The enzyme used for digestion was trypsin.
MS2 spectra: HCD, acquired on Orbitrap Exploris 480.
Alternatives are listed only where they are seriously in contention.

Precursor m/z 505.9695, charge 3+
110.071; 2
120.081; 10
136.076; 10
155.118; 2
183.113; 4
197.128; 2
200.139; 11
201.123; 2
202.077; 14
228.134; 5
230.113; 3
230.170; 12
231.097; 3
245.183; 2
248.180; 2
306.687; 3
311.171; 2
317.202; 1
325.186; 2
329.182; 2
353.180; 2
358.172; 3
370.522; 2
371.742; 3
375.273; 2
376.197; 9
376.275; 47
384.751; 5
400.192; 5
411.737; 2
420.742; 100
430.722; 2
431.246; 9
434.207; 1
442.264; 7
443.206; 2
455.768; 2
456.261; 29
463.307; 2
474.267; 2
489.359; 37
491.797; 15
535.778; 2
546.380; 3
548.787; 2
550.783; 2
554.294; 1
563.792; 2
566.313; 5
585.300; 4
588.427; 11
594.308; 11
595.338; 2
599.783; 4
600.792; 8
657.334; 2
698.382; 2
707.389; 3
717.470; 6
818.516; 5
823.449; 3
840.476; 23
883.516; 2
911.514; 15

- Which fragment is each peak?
  y1 376.275
y2 489.359
tag ion 230.170
a2 200.139
y3 588.427
y4 717.470
b2 228.134
y5 818.516
b5 585.300
TQQ internal 358.172
b6 698.382
b3-H2O 311.171
y2^2 245.183
b3 329.182

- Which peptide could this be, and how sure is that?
  NLTQQLTEVLK(tmt)
Confidence in the match: 0.99

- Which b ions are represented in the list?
  b2, b3, b5 and b6.

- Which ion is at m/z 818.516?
  Assignment for m/z 818.516: y5, i.e. the last 5 residues (TEVLK), charge 1+.